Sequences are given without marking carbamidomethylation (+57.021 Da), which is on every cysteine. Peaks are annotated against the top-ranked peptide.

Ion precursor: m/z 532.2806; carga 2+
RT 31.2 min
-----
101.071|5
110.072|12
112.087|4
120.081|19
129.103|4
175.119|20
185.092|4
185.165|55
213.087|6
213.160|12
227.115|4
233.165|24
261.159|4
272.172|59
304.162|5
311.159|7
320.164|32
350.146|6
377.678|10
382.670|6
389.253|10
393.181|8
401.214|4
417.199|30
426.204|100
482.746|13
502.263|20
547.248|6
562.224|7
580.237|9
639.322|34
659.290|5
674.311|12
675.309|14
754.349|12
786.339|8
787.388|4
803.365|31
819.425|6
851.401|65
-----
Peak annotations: 175.12 y1 | 272.17 y2 | 401.21 y3 | 502.26 y4 | 639.32 y5 | 320.16 y5++ | 754.35 y6 | 377.68 y6++ | 851.40 y7 | 426.20 y7++ | 482.75 y8++ | 213.16 b2 | 311.16 y5-H2O++ | 417.20 y7-H2O++ | 185.17 a2 | 185.09 PD-CO internal | 213.09 PD internal | 350.15 PDH internal | 580.24 PDHTE internal | 110.07 H immonium | 112.09 R-NH3 immonium
Proposed peptide: VLPDHTEPR (prob. 99%)
Mass error: +0.8 ppm
Backbone bonds with an ion: 8 of 8
Precursor neutral mass: 1062.547 Da

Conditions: The sample was taken from Homo sapiens. Conditions of this sample: method: Q Exactive, LC-MS/MS. Cleavage enzyme: trypsin. The technique used to fragment the peptides was HCD.